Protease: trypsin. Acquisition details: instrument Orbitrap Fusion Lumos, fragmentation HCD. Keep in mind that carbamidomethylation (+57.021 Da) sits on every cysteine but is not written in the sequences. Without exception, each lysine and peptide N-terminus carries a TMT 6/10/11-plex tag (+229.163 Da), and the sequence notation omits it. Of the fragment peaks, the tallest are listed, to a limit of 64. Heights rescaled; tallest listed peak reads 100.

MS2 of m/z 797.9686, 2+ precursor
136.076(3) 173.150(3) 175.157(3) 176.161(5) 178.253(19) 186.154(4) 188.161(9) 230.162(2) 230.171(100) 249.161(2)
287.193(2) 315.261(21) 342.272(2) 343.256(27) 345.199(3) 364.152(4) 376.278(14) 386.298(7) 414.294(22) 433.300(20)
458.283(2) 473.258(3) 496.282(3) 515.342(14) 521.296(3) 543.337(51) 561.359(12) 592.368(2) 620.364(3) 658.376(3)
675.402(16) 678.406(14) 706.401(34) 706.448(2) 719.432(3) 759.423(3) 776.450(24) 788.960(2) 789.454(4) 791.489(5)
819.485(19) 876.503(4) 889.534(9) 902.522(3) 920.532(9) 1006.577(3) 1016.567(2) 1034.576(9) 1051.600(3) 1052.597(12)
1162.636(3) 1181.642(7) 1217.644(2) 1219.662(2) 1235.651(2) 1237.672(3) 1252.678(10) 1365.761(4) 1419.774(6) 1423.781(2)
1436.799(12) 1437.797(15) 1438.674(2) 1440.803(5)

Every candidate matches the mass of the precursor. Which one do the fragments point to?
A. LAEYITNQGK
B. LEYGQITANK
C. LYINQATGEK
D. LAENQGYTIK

LAEYITNQGK, labeled A.

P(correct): 0.99
Fragment annotation: [(376.28, "y1"), (433.30, "y2"), (561.36, "y3"), (675.40, "y4"), (776.45, "y5"), (889.53, "y6"), (1052.60, "y7"), (1181.64, "y8"), (1252.68, "y9"), (343.26, "b1"), (414.29, "b2"), (543.34, "b3"), (706.40, "b4"), (819.49, "b5"), (920.53, "b6"), (1034.58, "b7"), (1162.64, "b8"), (1219.66, "b9"), (658.38, "y4-NH3"), (759.42, "y5-NH3"), (1235.65, "y9-NH3"), (902.52, "b6-H2O"), (1016.57, "b7-H2O"), (315.26, "a1"), (386.30, "a2"), (515.34, "a3"), (678.41, "a4"), (791.49, "a5"), (1006.58, "a7"), (788.96, "prec-H2O^2"), (789.45, "prec-NH3^2"), (364.15, "AEY internal"), (136.08, "immonium Y"), (230.17, "intact tag")]